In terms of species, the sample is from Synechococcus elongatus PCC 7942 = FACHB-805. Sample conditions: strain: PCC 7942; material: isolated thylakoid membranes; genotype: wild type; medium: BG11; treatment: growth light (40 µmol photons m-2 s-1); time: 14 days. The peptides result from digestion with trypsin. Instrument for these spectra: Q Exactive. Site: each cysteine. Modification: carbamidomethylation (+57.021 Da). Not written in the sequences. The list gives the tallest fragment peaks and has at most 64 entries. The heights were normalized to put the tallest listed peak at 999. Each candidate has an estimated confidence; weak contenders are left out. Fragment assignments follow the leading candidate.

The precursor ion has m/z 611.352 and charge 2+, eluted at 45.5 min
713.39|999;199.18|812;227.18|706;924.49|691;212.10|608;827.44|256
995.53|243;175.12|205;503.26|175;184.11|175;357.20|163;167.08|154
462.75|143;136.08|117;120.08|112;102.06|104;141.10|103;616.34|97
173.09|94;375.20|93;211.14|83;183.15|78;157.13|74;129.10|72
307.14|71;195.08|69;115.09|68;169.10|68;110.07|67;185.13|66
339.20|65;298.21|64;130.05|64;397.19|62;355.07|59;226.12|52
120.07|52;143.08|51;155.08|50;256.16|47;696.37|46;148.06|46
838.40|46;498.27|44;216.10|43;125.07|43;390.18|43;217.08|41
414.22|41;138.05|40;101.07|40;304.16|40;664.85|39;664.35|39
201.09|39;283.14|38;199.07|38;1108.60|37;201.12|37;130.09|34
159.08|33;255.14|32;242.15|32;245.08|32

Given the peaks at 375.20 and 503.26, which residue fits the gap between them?
Gap 128.06: glutamine (Q), residue mass 128.06.

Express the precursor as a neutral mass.
By the relation M = (m/z − 1.00728) × 2, M is 1220.689 Da.

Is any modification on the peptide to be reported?
No, none to report.

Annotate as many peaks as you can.
175.12 y1 | 304.16 y2 | 375.20 y3 | 503.26 y4 | 616.34 y5 | 713.39 y6 | 357.20 y6(2+) | 827.44 y7 | 414.22 y7(2+) | 924.49 y8 | 462.75 y8(2+) | 995.53 y9 | 498.27 y9(2+) | 1108.60 y10 | 227.18 b2 | 298.21 b3 | 696.37 y6-17 | 199.18 a2 | 141.10 internal-AP-28 | 157.13 internal-LA-28 | 169.10 internal-AP | 173.09 internal-AE-28 | 183.15 internal-PL-28 | 184.11 internal-PN-28 | 185.13 internal-LA | 201.09 internal-AE | 211.14 internal-PL | 212.10 internal-PN | 242.15 internal-LQ | 283.14 internal-APN | 339.20 internal-PLQ | 101.07 Q immonium | 102.06 E immonium

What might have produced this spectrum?
* LLAPNPLQAER	high

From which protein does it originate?
LPS export ABC transporter periplasmic protein LptC (Synpcc7942_1144, Q31P45), residues 201 to 211 (not unique: other genes encoding it, 1).